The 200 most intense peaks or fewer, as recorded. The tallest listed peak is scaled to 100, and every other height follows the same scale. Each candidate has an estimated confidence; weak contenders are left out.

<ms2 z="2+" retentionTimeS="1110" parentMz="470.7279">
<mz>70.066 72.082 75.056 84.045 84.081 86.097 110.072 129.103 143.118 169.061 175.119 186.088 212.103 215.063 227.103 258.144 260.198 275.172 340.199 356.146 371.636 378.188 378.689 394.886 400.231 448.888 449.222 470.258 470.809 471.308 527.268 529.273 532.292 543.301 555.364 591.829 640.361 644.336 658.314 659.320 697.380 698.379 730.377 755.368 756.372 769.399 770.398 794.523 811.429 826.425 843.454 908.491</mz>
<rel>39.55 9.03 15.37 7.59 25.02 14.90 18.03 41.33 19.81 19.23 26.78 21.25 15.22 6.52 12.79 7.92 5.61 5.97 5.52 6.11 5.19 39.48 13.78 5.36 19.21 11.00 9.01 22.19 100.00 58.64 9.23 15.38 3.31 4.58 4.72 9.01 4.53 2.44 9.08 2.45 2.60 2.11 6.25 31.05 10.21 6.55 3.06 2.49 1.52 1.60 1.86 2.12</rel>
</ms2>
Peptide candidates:
1. GQPEEPAGR: 99%
Modifications: none | Molecular formula: C38H61N13O15 | Bonds covered: 5 of 8 | Species: Mus musculus | Neutral mass: 939.441 Da | Order not fixed by the main ion series: G1-Q2, P6-G8
Explained peaks: 175.119 (y1); 400.231 (y4); 529.273 (y5); 658.314 (y6); 755.368 (y7); 378.188 (y7^2); 186.088 (b2); 169.061 (b2-NH3); 227.103 (internal PE); 356.146 (internal PEE); 70.066 (imm. P); 84.045 (imm. E-H2O); 378.689 (y7^2 iso1); 659.320 (y6 iso1); 756.372 (y7 iso1)

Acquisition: The sample was obtained from Mus musculus. The sample: material: nuclear extract; extract: GFP-trap immunoprecipitate. Digestion enzyme: trypsin. Fragmentation: HCD; instrument: Q Exactive HF-X.